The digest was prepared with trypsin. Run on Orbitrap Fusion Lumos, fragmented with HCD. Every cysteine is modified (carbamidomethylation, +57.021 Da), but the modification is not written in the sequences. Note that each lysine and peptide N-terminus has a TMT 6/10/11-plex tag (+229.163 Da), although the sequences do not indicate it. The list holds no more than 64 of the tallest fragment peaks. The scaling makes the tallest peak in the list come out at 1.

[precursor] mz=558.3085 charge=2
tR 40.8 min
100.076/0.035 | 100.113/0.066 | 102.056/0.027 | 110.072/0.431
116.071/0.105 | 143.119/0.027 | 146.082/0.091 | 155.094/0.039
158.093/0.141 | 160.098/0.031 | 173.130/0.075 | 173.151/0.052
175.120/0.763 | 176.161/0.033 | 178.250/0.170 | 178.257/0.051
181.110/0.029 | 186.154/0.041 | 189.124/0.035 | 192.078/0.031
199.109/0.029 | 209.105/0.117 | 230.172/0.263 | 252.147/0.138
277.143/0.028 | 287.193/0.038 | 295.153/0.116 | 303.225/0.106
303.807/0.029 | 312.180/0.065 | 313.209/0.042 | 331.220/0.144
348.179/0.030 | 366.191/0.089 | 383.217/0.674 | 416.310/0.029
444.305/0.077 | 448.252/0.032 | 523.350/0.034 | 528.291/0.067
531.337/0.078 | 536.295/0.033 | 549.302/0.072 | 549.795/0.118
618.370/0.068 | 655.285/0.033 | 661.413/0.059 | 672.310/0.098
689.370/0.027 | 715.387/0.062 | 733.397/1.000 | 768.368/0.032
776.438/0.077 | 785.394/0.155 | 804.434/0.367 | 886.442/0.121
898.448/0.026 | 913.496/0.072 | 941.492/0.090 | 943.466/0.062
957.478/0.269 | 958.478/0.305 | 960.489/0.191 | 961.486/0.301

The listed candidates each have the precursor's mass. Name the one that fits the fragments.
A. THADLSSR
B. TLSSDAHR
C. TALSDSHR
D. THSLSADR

B - TLSSDAHR.

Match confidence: 0.99
Annotation:
- 733.397: b5
- 175.120: y1
- 383.217: y3
- 110.072: imm. H
- 804.434: b6
- 230.172: tag ion
- 785.394: y7
- 331.220: b1
- 158.093: y1-NH3
- 549.795: precursor-NH3++
- 209.105: int AH
- 295.153: y2-NH3
- 303.225: a1
- 672.310: y6
- 941.492: b7
- 366.191: y3-NH3
- 531.337: b3
- 776.438: a6
- 444.305: b2
- 913.496: a7
- 549.302: precursor-H2O++
- 618.370: b4
- 312.180: y2
- 715.387: b5-H2O
- 655.285: y6-NH3
- 768.368: y7-NH3
- 181.110: int AH-CO
- 416.310: a2